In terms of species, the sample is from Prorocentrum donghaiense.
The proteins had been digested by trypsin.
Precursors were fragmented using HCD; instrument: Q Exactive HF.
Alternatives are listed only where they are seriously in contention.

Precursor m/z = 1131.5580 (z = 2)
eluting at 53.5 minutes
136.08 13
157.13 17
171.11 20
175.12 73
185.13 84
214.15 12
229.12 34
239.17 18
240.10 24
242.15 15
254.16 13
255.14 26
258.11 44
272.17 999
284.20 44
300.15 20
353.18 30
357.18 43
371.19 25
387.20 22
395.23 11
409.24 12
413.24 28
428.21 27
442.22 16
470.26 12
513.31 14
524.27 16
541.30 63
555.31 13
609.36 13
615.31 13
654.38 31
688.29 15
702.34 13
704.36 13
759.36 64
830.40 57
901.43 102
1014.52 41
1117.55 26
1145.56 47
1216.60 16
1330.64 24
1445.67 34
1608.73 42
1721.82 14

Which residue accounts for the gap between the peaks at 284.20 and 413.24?
The residue matching the gap of 129.04 is glutamate (E), residue mass 129.04.

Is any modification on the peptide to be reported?
The answer is no.

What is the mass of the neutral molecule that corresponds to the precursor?
Evaluating 2 × (m/z − 1.00728) gives 2261.101 Da.

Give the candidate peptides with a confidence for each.
IAVEQLYDNAMIAAGSLDDPR
How sure: 99%

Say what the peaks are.
- y2, 272.17
- y9, 901.43
- b2, 185.13
- y1, 175.12
- y7, 759.36
- b5, 541.30
- y8, 830.40
- y11, 1145.56
- EQ internal, 258.11
- b3, 284.20
- VEQ internal, 357.18
- y15, 1608.73
- y10, 1014.52
- VE internal, 229.12
- y14, 1445.67
- b6, 654.38
- EQL-H2O internal, 353.18
- b4, 413.24
- AVEQ internal, 428.21
- b10, 1117.55
- y2-NH3, 255.14
- EQL internal, 371.19
- EQ-H2O internal, 240.10
- y13, 1330.64
- y3, 387.20
- AV internal, 171.11
- AVE internal, 300.15
- a2, 157.13
- y12, 1216.60
- b5-NH3, 524.27
- QL internal, 242.15
- y16, 1721.82
- a5, 513.31
- y6, 702.34
- imm Y, 136.08
- y2-H2O, 254.16
- y5, 615.31
- QL-CO internal, 214.15
- VEQL internal, 470.26
- b4-H2O, 395.23

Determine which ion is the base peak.
You are looking at y2 at m/z 272.17, which corresponds to the last 2 residues (PR), charge 1+.

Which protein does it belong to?
Molecular chaperone HtpG (PCOR1329_LOCUS49356, A0ABN9UKI9, Prorocentrum cordatum), residues 34 to 54.